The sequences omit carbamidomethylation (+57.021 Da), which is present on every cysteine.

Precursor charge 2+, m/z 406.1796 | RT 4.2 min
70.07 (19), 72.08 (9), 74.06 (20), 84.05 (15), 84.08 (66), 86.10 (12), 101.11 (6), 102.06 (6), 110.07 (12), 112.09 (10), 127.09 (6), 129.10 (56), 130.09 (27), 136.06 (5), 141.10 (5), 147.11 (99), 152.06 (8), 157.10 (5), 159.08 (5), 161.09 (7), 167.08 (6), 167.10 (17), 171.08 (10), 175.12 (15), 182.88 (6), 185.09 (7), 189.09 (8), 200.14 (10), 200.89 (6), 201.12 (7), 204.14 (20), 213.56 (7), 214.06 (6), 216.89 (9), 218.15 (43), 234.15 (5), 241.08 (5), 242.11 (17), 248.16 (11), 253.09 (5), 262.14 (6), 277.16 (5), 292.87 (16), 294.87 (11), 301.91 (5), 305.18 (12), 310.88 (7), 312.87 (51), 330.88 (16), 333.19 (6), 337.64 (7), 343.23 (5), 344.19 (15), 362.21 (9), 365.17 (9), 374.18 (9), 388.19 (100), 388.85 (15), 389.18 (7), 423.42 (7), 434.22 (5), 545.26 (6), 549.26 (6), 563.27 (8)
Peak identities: y_1 147.11; y_2 234.15; y_3 305.18; y_4 434.22; y_5 563.27; y_1-18 129.10; y_1-17 130.09; y_5-18 545.26; b_2-64 185.09; a_1 74.06; precursor-64^2 374.18; Imm-E-18 84.05; Imm-K-17 84.08; Imm-K 101.11; Imm-E 102.06
Matches:
#1 TM(+15.99)EEASK [0.99]
PTMs: oxidation on M2; Theoretical neutral mass: 810.3429 Da; Error: +2.1 ppm; Intensity explained: 36%; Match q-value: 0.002; From protein: Glycylpeptide N-tetradecanoyltransferase 1 (NMT1, P30419); Position in protein: 108-114; Protein's organism: Homo sapiens; Order not shown by the fragments: T1-M2

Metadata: The analysed material came from Homo sapiens. Urea denaturation and sonication, DTT reduction, iodoacetamide alkylation, LysC/trypsin overnight digestion, C18 StageTip cleanup; label-free LC-MS/MS on Orbitrap instruments. Recorded for this sample: time: 7 h; method: label-free. The proteins were cleaved with trypsin. The peptide ions were fragmented by HCD.